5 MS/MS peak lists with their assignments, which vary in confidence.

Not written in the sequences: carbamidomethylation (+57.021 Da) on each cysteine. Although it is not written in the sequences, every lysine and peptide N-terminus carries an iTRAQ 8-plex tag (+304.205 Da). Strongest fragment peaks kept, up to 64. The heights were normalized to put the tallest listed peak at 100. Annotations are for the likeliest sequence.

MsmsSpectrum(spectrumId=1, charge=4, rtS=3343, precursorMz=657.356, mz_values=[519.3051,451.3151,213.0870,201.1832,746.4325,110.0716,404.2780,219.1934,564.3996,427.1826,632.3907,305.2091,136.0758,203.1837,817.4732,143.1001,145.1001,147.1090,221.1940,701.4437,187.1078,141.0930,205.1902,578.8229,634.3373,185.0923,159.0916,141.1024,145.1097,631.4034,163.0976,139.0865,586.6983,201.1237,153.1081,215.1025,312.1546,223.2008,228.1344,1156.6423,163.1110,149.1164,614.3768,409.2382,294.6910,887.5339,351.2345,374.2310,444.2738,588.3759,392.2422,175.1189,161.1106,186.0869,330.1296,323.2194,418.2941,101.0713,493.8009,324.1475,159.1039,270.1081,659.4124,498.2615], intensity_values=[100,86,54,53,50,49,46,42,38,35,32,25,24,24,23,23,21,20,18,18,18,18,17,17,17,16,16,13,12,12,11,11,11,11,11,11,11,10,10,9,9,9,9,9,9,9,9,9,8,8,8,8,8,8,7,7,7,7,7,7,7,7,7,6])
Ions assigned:
m/z 101.0713: imm. Q
m/z 110.0716: imm. H
m/z 159.0916: imm. W
m/z 185.0923: internal PD-CO
m/z 186.0869: internal NA
m/z 187.1078: internal DV-CO
m/z 213.0870: internal PD
m/z 215.1025: internal DV
m/z 228.1344: internal IN
m/z 270.1081: internal GPD
m/z 305.2091: tag ion
m/z 312.1546: internal PDV
m/z 330.1296: internal DVD
m/z 351.2345: y3²⁺
m/z 404.2780: b1
m/z 427.1826: internal PDVD
m/z 444.2738: y4²⁺
m/z 451.3151: y1
m/z 519.3051: b2
m/z 564.3996: y2
m/z 578.8229: y7²⁺
m/z 614.3768: b3-H2O
m/z 632.3907: b3
m/z 634.3373: y8-NH3²⁺
m/z 746.4325: b4
m/z 817.4732: b5
m/z 887.5339: y4
m/z 1156.6423: y7
First choice: VDINAPDVDVQGPDWHLK (very high)
Chemical formula: C104[13C]14H184N30[15N]2O35
From protein: Neuroblast differentiation-associated protein AHNAK (AHNAK, Q09666)

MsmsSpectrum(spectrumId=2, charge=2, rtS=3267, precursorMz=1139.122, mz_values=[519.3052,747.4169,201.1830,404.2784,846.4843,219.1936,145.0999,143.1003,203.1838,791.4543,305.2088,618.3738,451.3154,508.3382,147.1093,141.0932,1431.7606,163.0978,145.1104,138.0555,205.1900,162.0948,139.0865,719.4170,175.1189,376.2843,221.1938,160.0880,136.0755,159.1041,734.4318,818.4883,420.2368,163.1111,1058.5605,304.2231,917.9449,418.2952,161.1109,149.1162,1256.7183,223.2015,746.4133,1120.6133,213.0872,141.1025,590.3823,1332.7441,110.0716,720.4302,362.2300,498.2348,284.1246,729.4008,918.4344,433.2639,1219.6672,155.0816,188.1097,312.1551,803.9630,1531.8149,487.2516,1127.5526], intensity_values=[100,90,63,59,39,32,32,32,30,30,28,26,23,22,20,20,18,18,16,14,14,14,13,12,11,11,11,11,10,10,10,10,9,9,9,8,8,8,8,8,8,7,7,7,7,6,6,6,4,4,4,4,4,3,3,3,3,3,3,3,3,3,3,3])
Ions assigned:
m/z 155.0816: internal GP
m/z 213.0872: internal PD
m/z 284.1246: internal EGP
m/z 305.2088: tag ion
m/z 312.1551: internal VPD
m/z 376.2843: a1
m/z 404.2784: b1
m/z 451.3154: y1
m/z 508.3382: y2
m/z 519.3052: b2
m/z 590.3823: a3
m/z 618.3738: b3
m/z 719.4170: a4
m/z 729.4008: b4-H2O
m/z 734.4318: y4
m/z 747.4169: b4
m/z 791.4543: y5
m/z 818.4883: a5
m/z 846.4843: b5
m/z 1058.5605: b7
m/z 1120.6133: y8
m/z 1219.6672: y9
m/z 1431.7606: y11
First choice: VDVEVPDVSLEGPEGK (very high)
Chemical formula: C86[13C]14H165N23[15N]2O34
From protein: Neuroblast differentiation-associated protein AHNAK (AHNAK, Q09666)

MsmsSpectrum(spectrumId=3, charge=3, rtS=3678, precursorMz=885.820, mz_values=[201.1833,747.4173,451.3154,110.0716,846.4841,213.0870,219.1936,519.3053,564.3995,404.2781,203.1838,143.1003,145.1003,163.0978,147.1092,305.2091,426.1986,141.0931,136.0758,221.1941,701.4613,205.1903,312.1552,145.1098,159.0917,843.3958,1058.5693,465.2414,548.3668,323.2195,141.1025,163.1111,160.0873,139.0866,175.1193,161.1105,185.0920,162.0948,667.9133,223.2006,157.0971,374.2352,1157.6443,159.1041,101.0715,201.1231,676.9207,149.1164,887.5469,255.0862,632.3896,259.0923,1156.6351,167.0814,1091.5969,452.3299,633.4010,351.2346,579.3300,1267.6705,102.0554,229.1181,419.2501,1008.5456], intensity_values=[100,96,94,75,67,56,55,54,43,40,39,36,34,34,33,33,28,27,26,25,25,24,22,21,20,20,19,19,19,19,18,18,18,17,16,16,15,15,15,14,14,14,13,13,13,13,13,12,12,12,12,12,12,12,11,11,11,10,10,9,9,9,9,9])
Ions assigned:
m/z 101.0715: imm. Q
m/z 110.0716: imm. H
m/z 159.0917: imm. W
m/z 305.2091: tag ion
m/z 312.1552: internal DVP
m/z 351.2346: y3²⁺
m/z 404.2781: b1
m/z 426.1986: internal PDVN
m/z 451.3154: y1
m/z 519.3053: b2
m/z 564.3995: y2
m/z 632.3896: b3
m/z 701.4613: y3
m/z 747.4173: b4
m/z 846.4841: b5
m/z 887.5469: y4
m/z 1058.5693: b7
m/z 1156.6351: y7
m/z 1157.6443: b8
m/z 1267.6705: y8-NH3
First choice: VDIDVPDVNVQGPDWHLK selected as M+1 (low) / VDIDVPDVDVQGPDWHLK (low)

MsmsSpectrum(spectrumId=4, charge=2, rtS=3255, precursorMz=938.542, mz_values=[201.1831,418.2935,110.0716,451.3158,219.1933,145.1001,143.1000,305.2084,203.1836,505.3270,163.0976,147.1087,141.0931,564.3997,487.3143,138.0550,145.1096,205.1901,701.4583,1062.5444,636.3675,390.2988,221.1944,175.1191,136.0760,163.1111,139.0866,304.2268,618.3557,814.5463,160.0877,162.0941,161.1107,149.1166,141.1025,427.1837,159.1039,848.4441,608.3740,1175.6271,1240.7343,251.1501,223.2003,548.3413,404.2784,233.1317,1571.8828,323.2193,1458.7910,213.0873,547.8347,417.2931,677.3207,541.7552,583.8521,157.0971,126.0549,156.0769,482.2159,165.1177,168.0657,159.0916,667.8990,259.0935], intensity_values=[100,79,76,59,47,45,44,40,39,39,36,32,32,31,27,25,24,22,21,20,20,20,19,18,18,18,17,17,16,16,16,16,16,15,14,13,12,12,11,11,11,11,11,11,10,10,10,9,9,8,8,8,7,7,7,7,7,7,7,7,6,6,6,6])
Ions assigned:
m/z 110.0716: imm. H
m/z 390.2988: a1
m/z 418.2935: b1
m/z 427.1837: internal PDVD
m/z 451.3158: y1
m/z 487.3143: b2-H2O
m/z 505.3270: b2
m/z 564.3997: y2
m/z 608.3740: a3
m/z 618.3557: b3-H2O
m/z 636.3675: b3
m/z 677.3207: internal PDVDLH
m/z 701.4583: y3
m/z 814.5463: y4
m/z 848.4441: b5
m/z 1062.5444: b7
m/z 1175.6271: b8
m/z 1458.7910: y10
First choice: ISMPDVDLHLK (very high)
Chemical formula: C70[13C]14H142N20[15N]2O23S
From protein: Neuroblast differentiation-associated protein AHNAK (AHNAK, Q09666)

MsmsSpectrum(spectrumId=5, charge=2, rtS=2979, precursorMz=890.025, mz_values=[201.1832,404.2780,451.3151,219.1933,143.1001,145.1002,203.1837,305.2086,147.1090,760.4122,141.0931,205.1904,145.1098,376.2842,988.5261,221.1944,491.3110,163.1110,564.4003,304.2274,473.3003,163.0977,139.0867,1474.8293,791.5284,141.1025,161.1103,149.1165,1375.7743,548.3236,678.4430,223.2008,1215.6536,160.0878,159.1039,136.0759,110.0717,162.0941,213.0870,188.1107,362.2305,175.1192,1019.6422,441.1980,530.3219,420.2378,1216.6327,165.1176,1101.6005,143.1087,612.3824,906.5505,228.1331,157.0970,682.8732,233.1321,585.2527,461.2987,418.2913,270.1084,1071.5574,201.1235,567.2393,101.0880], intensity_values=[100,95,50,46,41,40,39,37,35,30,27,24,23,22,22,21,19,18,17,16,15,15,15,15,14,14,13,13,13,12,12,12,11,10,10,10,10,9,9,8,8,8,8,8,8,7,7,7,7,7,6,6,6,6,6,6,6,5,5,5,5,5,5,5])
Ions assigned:
m/z 270.1084: internal GPD
m/z 376.2842: a1
m/z 404.2780: b1
m/z 441.1980: internal PDLD
m/z 451.3151: y1
m/z 473.3003: b2-H2O
m/z 491.3110: b2
m/z 530.3219: b3-H2O
m/z 548.3236: b3
m/z 564.4003: y2
m/z 678.4430: y3
m/z 760.4122: b5
m/z 791.5284: y4
m/z 906.5505: y5
m/z 988.5261: b7
m/z 1019.6422: y6
m/z 1101.6005: b8
m/z 1215.6536: b9
m/z 1375.7743: y10
First choice: VSGPDLDLNLK (very high)
Chemical formula: C65[13C]14H135N19[15N]2O24
From protein: Neuroblast differentiation-associated protein AHNAK (AHNAK, Q09666)

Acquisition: Species of origin: Homo sapiens. Sample details: material: uterosacral ligament connective tissue. Protease for the digest: trypsin. Which instrument? Q Exactive.